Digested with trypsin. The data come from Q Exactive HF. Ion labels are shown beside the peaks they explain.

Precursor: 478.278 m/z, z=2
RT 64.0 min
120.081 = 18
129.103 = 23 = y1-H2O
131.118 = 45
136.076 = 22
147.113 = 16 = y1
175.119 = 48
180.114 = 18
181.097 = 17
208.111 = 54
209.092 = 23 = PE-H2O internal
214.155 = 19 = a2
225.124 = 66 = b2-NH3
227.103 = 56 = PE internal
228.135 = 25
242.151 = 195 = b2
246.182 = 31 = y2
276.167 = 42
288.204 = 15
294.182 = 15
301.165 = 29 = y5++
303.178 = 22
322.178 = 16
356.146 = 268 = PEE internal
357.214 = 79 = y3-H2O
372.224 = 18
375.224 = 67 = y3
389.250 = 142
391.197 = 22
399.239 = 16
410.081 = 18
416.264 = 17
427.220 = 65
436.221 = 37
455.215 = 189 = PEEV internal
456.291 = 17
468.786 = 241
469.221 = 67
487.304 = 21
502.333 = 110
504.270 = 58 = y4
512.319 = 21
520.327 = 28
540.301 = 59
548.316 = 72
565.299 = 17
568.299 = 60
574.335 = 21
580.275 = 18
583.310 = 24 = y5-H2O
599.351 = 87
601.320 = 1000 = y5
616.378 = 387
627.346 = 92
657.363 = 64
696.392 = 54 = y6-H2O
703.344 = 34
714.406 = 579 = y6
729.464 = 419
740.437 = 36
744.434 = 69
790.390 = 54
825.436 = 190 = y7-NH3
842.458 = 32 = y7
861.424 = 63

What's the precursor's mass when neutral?
A neutral mass of 954.541 Da follows from (m/z − 1.00728) × 2.

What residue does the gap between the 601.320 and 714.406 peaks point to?
The spacing comes out at 113.086. That corresponds to leucine or isoleucine (L/I), residue mass 113.084.

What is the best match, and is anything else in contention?
  LQIPEEVK [0.99]

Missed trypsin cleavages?
The peptide contains none.